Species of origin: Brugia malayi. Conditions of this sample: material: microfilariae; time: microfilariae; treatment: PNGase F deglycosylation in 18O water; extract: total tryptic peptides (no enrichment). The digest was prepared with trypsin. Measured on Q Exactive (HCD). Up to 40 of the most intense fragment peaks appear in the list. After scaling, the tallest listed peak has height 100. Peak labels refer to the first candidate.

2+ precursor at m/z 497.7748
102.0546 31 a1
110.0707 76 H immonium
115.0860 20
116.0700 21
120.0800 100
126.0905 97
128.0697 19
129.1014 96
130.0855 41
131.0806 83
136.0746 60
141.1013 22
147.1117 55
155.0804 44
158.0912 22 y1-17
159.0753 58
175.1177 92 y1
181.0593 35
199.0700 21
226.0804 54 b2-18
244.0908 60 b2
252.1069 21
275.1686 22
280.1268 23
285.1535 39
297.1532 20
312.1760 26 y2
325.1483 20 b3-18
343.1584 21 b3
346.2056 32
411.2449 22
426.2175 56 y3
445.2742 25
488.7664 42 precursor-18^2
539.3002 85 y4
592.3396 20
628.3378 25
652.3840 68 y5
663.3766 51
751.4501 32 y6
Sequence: ENVLINHR (secure)
PTMs: none; Chemical formula: C42H71N15O13; Calculated monoisotopic mass: 993.5356 Da; Share of listed intensity explained: 39%; Bond coverage: 6 of 7; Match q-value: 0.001; Species: Brugia malayi